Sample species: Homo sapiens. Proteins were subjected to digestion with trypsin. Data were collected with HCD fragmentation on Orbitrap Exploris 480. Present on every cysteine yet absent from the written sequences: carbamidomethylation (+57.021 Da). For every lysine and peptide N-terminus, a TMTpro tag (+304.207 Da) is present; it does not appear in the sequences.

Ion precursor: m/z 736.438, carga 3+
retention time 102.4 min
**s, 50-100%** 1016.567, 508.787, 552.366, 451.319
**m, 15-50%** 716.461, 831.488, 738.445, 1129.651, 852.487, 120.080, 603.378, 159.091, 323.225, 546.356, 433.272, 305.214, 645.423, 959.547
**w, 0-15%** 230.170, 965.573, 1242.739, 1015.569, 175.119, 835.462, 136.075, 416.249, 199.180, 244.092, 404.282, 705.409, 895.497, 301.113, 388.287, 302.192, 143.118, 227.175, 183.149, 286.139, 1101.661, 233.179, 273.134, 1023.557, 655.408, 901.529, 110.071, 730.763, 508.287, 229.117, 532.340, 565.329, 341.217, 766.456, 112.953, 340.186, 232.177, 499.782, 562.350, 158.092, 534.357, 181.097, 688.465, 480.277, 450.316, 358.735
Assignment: QLGLDQGILLNWTK
ID confidence: secure
PTMs: only the fixed ones
Calculated mass: 2206.2971 Da
Backbone bonds with an ion: 13 of 13
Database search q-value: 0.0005
Protein: Hexokinase-3 (HK3, P52790)
Species: Homo sapiens
Neutral mass: 2206.292 Da
Order taken from the database: none
Peaks accounted for:
| m/z | ion |
|---|---|
| 159.091 | imm(W) |
| 199.180 | int. IL-CO |
| 227.175 | int. IL |
| 229.117 | int. LD |
| 244.092 | int. DQ |
| 286.139 | int. GLD |
| 301.113 | int. DQG |
| 305.214 | whole tag |
| 341.217 | int. LLN |
| 433.272 | b1 |
| 451.319 | y1 |
| 534.357 | y2-H2O |
| 546.356 | b2 |
| 552.366 | y2 |
| 603.378 | b3 |
| 688.465 | a4 |
| 716.461 | b4 |
| 730.763 | precursor-NH3+++ |
| 738.445 | y3 |
| 831.488 | b5 |
| 835.462 | y4-NH3 |
| 852.487 | y4 |
| 959.547 | b6 |
| 965.573 | y5 |
| 1016.567 | b7 |
| 1101.661 | a8 |
| 1129.651 | b8 |
| 1242.739 | b9 |